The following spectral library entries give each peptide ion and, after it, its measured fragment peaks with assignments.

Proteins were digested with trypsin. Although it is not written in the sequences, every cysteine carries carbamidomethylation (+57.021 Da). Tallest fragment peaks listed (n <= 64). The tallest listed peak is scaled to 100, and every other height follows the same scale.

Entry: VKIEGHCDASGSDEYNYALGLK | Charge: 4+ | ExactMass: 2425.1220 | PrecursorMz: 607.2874
#mass	Abundance	label
102.055	8	Imm-E
110.071	4	Imm-H
119.049	6
120.081	7
129.102	45	y1-H2O
130.086	12	y1-NH3
136.075	100	Imm-Y
147.112	25	y1
157.097	4
159.091	6
183.149	3
185.055	3
185.092	5
201.123	3
207.113	3
214.220	12
215.139	4
218.149	4
228.170	8	b2
233.092	4
242.150	4	ALG internal
245.076	5	DE internal
247.107	4
250.118	3	YN-CO internal
260.196	5	y2
275.171	11
278.113	8	YN internal
279.097	4
317.218	19	y3
341.255	4	b3
349.150	3	NYA internal
430.301	18	y4
461.248	8
501.338	21	y5
533.268	4
558.295	22
577.764	5	b11^2
612.277	4	b12-H2O^2
621.282	6	b12^2
629.261	4
639.308	5
664.402	25	y6
669.790	4	b13-H2O^2
678.794	29	b13^2
729.319	4
734.314	4	b14-H2O^2
743.316	17	b14^2
746.417	4
752.390	10
761.415	9	y7-NH3
778.444	29	y7
881.870	4	b16^2
884.520	3
924.481	5	y8-NH3
927.419	3
931.499	4
932.504	5
941.509	6	y8
1010.475	4	b9
1016.339	4
1018.529	11
1097.504	3	b10
1115.581	10
1129.420	6
END
How sure: 99%

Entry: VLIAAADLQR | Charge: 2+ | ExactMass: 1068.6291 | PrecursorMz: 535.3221
#mass	Abundance	label
110.071	7
120.081	10
129.102	11
130.086	3
136.075	23
143.117	2
147.113	7
155.117	3
157.133	10	IA-CO internal
158.092	2	y1-NH3
159.091	2
173.128	3
175.119	16	y1
183.112	4
183.149	3
185.128	13	IA internal
185.164	65	a2
199.180	9	LI-CO internal
201.123	5
207.112	11
211.144	3
213.159	69	b2
214.450	7
227.175	4	LI internal
235.107	4
242.149	6	LQ internal
256.165	3	IAA internal
281.222	3
284.196	3
286.151	4	y2-NH3
291.097	3
294.180	3
298.211	3	LIA internal
299.060	3
303.176	4	y2
309.118	3
326.243	10	b3
344.660	3
355.232	3
380.179	9
397.280	3	b4
408.225	3
416.260	26	y3
429.713	4
430.175	2
442.229	2
461.218	4
471.291	7
507.292	2
527.773	3
528.277	4
531.287	12	y4
558.269	6
602.324	24	y5
605.338	3
656.334	2	y6-NH3
673.360	62	y6
707.404	3
744.397	100	y7
836.448	3
840.452	3	y8-NH3
857.481	72	y8
907.482	3
970.570	6	y9
END
How sure: 99%

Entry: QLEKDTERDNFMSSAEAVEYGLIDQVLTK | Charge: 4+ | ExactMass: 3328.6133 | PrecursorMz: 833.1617
#mass	Abundance	label
101.071	14	a1
102.055	19	Imm-E
120.081	76	Imm-F
129.102	23	y1-H2O
136.076	100	Imm-Y
147.113	31	y1
173.128	79
175.119	15
187.144	14	LT-CO internal
191.118	30
201.123	78	VE-CO internal
215.139	16	LT internal
218.150	14
219.113	31
228.134	21	QV internal
229.118	28	VE internal
242.149	17	b2
243.108	13
244.092	17	DQ internal
248.160	41	y2
277.118	15
314.207	15	VLT internal
343.160	15	DQV internal
356.193	15
361.244	29	y3
460.312	16	y4
524.281	29
588.371	21	y5
651.624	13	b17^3
680.371	25
703.398	81	y6
754.347	12	b12^2
794.418	14
795.408	24
816.481	76	y7
841.377	17	b14^2
867.889	13	b15-H2O^2
876.895	29	b15^2
909.440	23
910.428	46
929.565	29	y8
932.406	21	b16-H2O^2
932.909	29	b16-NH3^2
937.462	12
941.415	65	b16^2
959.419	13
967.933	34	b17-H2O^2
968.428	45	b17-NH3^2
976.934	81	b17^2
986.587	97	y9
1001.985	19
1022.525	34
1023.516	82
1026.467	25	b18^2
1066.505	14
1081.992	17	b19-H2O^2
1082.482	34	b19-NH3^2
1090.989	44	b19^2
1108.049	13	y20^2
1122.586	29
1140.040	18
1149.652	47	y10
1201.032	17	b21^2
1278.699	27	y11
END
How sure: 99%